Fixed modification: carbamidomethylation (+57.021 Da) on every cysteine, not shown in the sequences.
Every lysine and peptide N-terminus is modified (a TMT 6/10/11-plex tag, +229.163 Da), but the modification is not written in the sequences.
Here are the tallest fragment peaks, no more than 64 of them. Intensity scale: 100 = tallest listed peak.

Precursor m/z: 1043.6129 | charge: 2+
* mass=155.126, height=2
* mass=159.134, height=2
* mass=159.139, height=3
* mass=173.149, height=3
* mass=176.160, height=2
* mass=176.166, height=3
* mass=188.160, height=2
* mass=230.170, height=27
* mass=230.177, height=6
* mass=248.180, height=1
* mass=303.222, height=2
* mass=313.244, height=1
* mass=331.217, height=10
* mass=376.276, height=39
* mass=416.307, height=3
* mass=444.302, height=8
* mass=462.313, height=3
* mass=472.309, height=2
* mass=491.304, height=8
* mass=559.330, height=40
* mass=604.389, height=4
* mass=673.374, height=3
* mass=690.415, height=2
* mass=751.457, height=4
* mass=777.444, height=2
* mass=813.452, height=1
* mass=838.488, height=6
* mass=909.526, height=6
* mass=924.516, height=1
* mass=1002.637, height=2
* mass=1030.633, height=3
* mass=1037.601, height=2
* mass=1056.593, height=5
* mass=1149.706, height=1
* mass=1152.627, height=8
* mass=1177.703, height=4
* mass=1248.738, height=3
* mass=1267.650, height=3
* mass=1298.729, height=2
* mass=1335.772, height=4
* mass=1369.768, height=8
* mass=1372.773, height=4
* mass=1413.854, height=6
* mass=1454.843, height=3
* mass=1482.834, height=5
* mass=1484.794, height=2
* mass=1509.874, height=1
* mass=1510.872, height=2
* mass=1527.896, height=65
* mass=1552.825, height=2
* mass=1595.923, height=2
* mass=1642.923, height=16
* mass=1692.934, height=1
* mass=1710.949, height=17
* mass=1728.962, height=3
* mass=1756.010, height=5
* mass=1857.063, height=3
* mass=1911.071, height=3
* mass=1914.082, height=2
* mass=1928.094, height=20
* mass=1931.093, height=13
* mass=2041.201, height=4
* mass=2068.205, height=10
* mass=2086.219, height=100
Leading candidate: TLN[Deamidated]NKFASFIDK, 0.99
Formula: C88[13C]12H159N18[15N]3O26
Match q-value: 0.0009
Neutral mass: 2085.211 Da
Residues whose order the peaks leave open: none
Ions assigned: 2086.219: p, 1527.896: y9, 559.330: b3, 376.276: y1, 230.170: whole tag, 1710.949: b11, 1642.923: y10, 331.217: b1, 444.302: b2, 491.304: y2, 838.488: y5, 909.526: y6, 1413.854: y8, 1756.010: y11, 1482.834: b9, 1056.593: y7, 604.389: y3, 1177.703: b6, 751.457: y4, 1335.772: b8, 1454.843: a9, 1248.738: b7, 673.374: b4, 1030.633: b5, 416.307: a2, 1595.923: b10, 303.222: a1, 1002.637: a5, 1510.872: y9-NH3, 690.415: int. NKFA, 472.309: int. NK, 813.452: y10-NH3²⁺, 1509.874: y9-H2O, 1692.934: b11-H2O, 1149.706: a6

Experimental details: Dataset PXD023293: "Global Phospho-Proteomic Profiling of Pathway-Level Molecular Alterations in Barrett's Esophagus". The sample analysed here came from Homo sapiens. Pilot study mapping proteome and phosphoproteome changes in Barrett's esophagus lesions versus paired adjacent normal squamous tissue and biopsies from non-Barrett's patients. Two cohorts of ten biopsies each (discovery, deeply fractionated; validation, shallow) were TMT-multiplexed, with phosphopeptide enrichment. The sample: material: esophageal biopsy; multiplexed: Barrett's esophagus, paired adjacent normal and non-Barrett's control biopsies. The digesting enzyme was trypsin. Acquisition instrument: Q Exactive HF-X. The software merged each recognised isotope cluster into one peak at charge 1.